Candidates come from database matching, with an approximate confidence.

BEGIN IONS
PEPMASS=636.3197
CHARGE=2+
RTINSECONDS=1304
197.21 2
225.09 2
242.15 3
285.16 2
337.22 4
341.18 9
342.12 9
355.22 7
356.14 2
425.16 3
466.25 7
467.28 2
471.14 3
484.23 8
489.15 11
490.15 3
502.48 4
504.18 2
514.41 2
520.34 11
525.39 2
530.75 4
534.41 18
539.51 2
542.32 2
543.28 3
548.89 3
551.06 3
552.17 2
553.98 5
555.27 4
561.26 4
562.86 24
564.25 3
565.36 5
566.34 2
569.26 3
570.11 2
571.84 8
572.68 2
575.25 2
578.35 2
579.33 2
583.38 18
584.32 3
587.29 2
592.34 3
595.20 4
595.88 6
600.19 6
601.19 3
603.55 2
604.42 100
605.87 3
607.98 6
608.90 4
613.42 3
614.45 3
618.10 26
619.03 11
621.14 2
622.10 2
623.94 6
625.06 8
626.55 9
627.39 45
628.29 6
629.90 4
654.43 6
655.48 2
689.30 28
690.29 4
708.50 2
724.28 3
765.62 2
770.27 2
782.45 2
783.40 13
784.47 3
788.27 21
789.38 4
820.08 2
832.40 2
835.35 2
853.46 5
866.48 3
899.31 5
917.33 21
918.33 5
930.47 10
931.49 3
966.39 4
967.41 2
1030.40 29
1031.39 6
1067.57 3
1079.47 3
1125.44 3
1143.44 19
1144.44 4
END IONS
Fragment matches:
b2-NH3 225.09
b2 242.15
b3-H2O 337.22
y3 342.12
b3 355.22
b3 M+1 356.14
b4-H2O 466.25
y4-H2O 471.14
b4 484.23
y4 489.15
y4 M+1 490.15
b9²⁺ 534.41
b10²⁺ 562.86
b5-H2O 565.36
b5 583.38
b5 M+1 584.32
y5-H2O 600.19
y5-H2O M+1 601.19
y5 618.10
y5 M+1 619.03
parent-H2O²⁺ 627.39
b6 654.43
b6 M+1 655.48
y6 689.30
y6 M+1 690.29
y7-H2O 770.27
b7 783.40
b7 M+1 784.47
y7 788.27
y7 M+1 789.38
y8-H2O 899.31
y8 917.33
y8 M+1 918.33
b8 930.47
b8 M+1 931.49
y9 1030.40
y9 M+1 1031.39
b9 1067.57
y10-H2O 1125.44
y10 1143.44
y10 M+1 1144.44
Ranked matches: {"KLIEVAEM[Oxidation]HGE": "confident, 99%"}
Monoisotopic mass: 1270.6227 Da
Explained intensity: 58%
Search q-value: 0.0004
Neutral mass: 1270.625 Da

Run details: Conditions of this sample: run type: standard; material: synthetic tryptic peptide pool. The mass spectrometer used was Orbitrap Fusion ETD, with CID as the fragmentation method. Fragment m/z values are accurate only to about 0.5. Sample: chemically synthesised peptides.